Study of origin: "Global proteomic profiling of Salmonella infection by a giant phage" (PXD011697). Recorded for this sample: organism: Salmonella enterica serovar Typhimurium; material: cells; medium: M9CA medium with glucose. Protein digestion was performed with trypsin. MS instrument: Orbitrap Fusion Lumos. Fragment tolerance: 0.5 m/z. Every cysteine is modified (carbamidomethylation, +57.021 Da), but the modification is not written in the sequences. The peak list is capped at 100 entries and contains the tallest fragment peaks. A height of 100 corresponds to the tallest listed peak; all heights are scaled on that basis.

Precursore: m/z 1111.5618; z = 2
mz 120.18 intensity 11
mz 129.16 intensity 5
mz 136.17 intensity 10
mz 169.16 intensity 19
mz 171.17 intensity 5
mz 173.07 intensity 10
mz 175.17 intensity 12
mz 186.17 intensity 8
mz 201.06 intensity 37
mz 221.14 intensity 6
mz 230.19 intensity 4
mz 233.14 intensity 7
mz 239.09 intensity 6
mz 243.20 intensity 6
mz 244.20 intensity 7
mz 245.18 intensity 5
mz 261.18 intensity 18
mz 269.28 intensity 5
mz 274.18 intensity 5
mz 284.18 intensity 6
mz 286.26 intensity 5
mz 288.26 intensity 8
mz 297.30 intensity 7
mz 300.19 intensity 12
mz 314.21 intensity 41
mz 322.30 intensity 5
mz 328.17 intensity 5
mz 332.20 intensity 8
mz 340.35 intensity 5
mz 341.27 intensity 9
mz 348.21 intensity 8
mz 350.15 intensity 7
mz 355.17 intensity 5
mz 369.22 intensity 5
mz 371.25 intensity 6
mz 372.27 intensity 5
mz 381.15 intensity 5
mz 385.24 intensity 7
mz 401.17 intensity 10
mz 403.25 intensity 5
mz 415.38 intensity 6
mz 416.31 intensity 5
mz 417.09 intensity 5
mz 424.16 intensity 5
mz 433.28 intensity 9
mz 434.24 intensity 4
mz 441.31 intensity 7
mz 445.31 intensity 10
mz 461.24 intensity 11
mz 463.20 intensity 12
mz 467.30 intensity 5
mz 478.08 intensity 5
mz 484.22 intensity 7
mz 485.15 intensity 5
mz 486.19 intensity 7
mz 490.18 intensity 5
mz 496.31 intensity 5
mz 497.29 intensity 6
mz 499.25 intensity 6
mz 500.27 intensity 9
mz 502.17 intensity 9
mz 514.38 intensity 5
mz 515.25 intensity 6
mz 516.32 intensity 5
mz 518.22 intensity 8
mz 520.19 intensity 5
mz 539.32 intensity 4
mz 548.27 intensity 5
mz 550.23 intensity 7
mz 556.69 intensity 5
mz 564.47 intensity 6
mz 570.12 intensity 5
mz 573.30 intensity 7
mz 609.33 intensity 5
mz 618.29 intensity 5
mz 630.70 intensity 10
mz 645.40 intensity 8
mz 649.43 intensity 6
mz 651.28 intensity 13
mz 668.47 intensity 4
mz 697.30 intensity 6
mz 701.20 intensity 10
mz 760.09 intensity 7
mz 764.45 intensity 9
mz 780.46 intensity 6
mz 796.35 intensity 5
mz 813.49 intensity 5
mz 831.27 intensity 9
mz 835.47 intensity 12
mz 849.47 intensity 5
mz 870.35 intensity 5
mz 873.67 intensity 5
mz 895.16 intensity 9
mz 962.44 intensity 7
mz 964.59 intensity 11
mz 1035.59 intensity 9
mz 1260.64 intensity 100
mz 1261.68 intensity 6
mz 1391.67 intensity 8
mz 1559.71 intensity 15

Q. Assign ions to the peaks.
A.
y1	175.17
y2	288.26
y3	401.17
y4	564.47
y5	651.28
y6	764.45
y7	835.47
y8	964.59
y9	1035.59
y11	1260.64
y11^2	630.70
y12	1391.67
y14	1559.71
y14^2	780.46
b2	201.06
b3	314.21
b4	461.24
b5	548.27
b8	831.27
b9	962.44
b6-18	645.40
b8-18	813.49
a2	173.07
a3	286.26
a4	433.28
a5	520.19
immonium F	120.18
immonium Y	136.17
y11+i	1261.68

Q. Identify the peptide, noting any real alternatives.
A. AEIFSDPAMPQAEALSYLLR (very strong, 99%)